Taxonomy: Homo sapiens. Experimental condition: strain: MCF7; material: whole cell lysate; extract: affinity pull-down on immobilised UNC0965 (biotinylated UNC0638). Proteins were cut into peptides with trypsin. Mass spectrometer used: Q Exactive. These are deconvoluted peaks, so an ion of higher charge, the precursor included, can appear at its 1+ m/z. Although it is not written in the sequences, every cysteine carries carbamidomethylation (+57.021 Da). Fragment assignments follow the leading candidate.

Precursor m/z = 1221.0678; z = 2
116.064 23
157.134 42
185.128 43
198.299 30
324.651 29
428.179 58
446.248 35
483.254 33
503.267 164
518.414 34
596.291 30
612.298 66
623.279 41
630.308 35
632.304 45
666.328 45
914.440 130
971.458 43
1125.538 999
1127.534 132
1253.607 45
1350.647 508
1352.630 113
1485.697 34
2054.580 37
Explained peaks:
157.13,a2
185.13,b2
446.25,y4
483.25,b6-18
503.27,y5
612.30,b7-18
630.31,b7
632.30,y6
914.44,y10
971.46,y11
1125.54,y13
1253.61,y15
1350.65,y16
Peptide: ALASGTEASSTDPGAPGGPGGAEGPMAK
Reliability: 0.90
Formula: C100H161N29O40S
Calculated monoisotopic mass: 2440.1176 Da
Intensity explained: 78%
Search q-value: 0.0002
Measured neutral mass: 2440.121 Da